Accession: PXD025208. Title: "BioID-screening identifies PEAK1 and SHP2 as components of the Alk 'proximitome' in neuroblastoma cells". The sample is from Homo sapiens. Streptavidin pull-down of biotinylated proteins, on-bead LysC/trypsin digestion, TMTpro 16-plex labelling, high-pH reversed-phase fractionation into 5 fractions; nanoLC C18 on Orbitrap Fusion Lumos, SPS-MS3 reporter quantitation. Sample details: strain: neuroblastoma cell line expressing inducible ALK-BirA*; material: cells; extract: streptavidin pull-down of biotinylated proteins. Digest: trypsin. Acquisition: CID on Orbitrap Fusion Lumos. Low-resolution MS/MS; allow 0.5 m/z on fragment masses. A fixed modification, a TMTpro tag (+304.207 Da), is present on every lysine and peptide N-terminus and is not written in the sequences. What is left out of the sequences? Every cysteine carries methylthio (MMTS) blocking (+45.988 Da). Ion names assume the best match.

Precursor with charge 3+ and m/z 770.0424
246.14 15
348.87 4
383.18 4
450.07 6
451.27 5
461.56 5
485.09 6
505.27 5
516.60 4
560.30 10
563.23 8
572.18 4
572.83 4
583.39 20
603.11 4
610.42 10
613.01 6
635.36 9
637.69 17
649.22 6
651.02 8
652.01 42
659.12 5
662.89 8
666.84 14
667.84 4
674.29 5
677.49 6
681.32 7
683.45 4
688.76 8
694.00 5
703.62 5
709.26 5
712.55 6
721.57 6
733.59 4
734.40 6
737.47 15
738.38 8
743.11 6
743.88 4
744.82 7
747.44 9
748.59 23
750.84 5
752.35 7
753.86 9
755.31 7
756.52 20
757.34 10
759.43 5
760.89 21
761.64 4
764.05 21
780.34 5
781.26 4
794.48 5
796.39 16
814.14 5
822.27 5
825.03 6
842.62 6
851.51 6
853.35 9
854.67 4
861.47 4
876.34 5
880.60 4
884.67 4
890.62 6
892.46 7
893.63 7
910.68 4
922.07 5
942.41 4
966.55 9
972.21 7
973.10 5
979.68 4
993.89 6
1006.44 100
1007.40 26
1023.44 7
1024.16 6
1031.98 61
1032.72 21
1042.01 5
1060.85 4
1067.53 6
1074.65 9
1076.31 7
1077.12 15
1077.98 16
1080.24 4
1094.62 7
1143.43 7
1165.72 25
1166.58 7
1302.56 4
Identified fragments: y2 +AR = 246.14 | y5 +GSD = 505.27 | y8 +SST = 780.34 | y10 +PE = 1006.44 | y11 +H = 1143.43 | b3 +SFA = 610.42 | b4 +A = 681.32 | b5 +N(+0.98) = 796.39 | b6 +G = 853.35 | b7 +I = 966.55 | b8 +Q = 1094.62 | b9 +A = 1165.72 | b9^2 = 583.39 | b10^2 +H = 652.01 | b18^2 = 1031.98 | b19^2 +A = 1067.53 | precursor-H2O^3 = 764.05 | y10 M+1 = 1007.40 | b9 M+1 = 1166.58
Rank 1: SFAAN(+0.98)GIQAHPESSTGSDAR
Match confidence: confident
Alternatives: none
Modified residues: deamidation on N5 | Calculated monoisotopic mass: 2307.1052 Da | Intensity explained: 41% | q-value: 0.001 | Observed mass: 2307.105 Da